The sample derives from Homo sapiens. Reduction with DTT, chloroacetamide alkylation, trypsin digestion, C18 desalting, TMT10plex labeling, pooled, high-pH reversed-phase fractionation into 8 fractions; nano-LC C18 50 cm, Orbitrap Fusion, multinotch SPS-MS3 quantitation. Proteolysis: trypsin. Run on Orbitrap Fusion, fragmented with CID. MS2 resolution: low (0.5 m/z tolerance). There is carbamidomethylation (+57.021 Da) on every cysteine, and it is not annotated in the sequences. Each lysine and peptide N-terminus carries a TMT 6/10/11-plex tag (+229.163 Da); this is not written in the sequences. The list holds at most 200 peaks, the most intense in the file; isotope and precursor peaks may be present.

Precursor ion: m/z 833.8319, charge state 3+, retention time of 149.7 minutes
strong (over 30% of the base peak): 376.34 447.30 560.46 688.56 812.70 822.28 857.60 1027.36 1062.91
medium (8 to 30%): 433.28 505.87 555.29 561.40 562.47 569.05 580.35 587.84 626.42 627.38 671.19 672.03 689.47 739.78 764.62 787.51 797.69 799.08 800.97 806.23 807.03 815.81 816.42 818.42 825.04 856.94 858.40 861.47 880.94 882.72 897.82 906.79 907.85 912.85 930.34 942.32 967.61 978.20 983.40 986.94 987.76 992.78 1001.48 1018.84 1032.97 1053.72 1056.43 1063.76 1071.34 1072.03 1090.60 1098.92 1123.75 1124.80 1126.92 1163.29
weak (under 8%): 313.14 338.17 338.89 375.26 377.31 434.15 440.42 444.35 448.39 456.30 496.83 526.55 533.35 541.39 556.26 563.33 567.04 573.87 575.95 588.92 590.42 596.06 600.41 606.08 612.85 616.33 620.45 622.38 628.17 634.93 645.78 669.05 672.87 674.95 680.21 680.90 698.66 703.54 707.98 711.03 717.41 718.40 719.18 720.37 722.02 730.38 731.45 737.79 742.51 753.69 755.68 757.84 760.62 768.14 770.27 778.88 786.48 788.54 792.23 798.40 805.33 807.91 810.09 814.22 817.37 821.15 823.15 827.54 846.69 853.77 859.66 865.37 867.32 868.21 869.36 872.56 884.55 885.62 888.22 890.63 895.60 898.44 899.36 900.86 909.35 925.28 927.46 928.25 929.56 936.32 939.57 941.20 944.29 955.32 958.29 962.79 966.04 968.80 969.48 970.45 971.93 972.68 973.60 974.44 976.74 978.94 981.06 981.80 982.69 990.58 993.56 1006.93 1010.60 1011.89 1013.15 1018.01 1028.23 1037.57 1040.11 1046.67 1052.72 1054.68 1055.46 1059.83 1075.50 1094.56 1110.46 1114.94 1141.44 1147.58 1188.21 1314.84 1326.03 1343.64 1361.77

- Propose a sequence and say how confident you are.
  LLVALGTLISDDSNAVQLAK - 99%

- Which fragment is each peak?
  376.34 [y1]; 377.31 [y1 M+1]; 447.30 [y2]; 448.39 [y2 M+1]; 456.30 [b2]; 560.46 [y3]; 561.40 [y3 M+1]; 587.84 [y9²⁺]; 626.42 [b4]; 688.56 [y4]; 689.47 [y4 M+1]; 764.62 [b13²⁺]; 787.51 [y5]; 788.54 [y5 M+1]; 812.70 [b14-H2O²⁺]; 856.94 [b15²⁺]; 880.94 [y15²⁺]; 906.79 [b16²⁺]; 972.68 [y7]; 992.78 [b8-H2O]; 1027.36 [b18²⁺]; 1053.72 [b19-H2O²⁺]; 1062.91 [b19²⁺]; 1123.75 [b9]; 1124.80 [b9 M+1]